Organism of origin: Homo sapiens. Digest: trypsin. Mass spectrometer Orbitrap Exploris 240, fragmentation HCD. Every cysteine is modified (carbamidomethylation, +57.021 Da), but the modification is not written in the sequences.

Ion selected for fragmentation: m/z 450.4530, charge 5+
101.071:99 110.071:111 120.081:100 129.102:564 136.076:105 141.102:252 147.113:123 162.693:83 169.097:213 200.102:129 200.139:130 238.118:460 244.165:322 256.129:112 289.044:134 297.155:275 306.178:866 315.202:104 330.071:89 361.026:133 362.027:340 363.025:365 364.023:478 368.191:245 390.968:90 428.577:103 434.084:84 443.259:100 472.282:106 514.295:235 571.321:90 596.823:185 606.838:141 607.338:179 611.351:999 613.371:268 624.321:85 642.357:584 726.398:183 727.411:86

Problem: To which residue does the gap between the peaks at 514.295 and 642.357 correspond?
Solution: A gap of 128.062 fits glutamine (Q), residue mass 128.059.

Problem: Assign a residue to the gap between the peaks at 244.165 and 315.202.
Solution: The spacing comes out at 71.037. That corresponds to alanine (A), residue mass 71.037.

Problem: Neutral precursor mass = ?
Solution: It is 2247.229 Da, since (m/z − 1.00728) × 5 gives that value.

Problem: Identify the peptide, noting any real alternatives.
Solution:
1. AKAKDQTKAQAAAPASVPAQAPK 0.99

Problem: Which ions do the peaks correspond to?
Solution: 611.351 is y6 | 306.178 is y6²⁺ | 642.357 is b6 | 129.102 is y1-H2O | 238.118 is int. PAS-H2O | 244.165 is y2 | 297.155 is int. PAQ | 141.102 is int. AP-CO | 368.191 is int. PAQA | 514.295 is b5 | 169.097 is int. AP | 726.398 is b15²⁺ | 607.338 is b12²⁺+i | 606.838 is b12²⁺ | 200.139 is b2 | 200.102 is int. AQ | 147.113 is y1 | 256.129 is int. PAS | 315.202 is y3 | 428.577 is b13³⁺ | 443.259 is y4 | 101.071 is immonium Q | 571.321 is b11²⁺

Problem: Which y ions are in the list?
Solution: y1, y2, y3, y4 and y6.

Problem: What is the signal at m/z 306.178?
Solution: The peak at m/z 306.178 belongs to y6²⁺, i.e. the last 6 residues (PAQAPK), charge 2+.